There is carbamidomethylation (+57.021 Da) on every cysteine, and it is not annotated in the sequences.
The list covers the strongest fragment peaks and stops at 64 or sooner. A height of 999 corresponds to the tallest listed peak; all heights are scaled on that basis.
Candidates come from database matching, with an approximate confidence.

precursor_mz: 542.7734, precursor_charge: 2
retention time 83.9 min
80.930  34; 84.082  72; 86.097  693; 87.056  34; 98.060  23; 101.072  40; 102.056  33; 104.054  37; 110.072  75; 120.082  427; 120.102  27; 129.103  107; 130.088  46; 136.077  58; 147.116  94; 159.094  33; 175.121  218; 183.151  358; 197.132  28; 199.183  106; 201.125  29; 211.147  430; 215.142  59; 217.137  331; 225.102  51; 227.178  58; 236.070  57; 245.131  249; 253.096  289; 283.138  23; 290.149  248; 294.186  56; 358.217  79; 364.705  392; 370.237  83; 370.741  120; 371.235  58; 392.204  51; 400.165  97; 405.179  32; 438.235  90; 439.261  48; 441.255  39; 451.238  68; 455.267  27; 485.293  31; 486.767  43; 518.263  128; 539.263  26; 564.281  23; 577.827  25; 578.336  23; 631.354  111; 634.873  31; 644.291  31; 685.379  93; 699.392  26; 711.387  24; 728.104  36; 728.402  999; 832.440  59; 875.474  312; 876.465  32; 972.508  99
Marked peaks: 84.08 is imm K-NH3; 110.07 is imm H; 120.08 is imm F; 129.10 is y1-H2O; 130.09 is y1-NH3; 147.12 is y1; 225.10 is a2; 253.10 is b2; 294.19 is y2; 400.17 is b3; 441.26 is y3; 644.29 is b5; 685.38 is y5; 832.44 is y6
Ranking:
* DHFPFFFK (60%)
* none of these (40%)

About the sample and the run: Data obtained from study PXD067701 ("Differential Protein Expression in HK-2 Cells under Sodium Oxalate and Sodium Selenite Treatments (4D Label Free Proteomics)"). The sample material stems from Homo sapiens. Sample details: strain: HK-2; material: cells. Proteins were subjected to digestion with trypsin. Mass spectrometer: Q Exactive. Fragmentation method: HCD.